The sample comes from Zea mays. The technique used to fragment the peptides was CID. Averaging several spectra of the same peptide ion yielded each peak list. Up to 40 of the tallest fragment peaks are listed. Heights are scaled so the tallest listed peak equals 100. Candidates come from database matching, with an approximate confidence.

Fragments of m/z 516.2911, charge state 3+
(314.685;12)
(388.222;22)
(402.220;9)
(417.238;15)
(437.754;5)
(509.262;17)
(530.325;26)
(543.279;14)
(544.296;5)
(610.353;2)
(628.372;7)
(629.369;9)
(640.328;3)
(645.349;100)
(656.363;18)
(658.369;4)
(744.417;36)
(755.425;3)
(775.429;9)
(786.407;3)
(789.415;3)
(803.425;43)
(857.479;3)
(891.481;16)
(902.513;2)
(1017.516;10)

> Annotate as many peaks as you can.
402.220  b6^2
417.238  y3
509.262  b8^2
530.325  y4
543.279  b4
628.372  a5
645.349  y5
656.363  b5
744.417  y6
775.429  a6
786.407  b6-NH3
803.425  b6
891.481  y7
902.513  b7
1017.516  b8

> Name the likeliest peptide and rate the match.
KREEIFVDIIER
Probability: 0.99
Runners-up: none

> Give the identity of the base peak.
That peak, m/z 645.349, is y5: the last 5 residues (DIIER), charge 1+.

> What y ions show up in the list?
y3, y4, y5, y6 and y7.

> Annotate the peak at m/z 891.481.
m/z 891.481 corresponds to y7, i.e. the last 7 residues (FVDIIER), charge 1+.

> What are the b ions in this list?
b4, b5, b6, b7 and b8.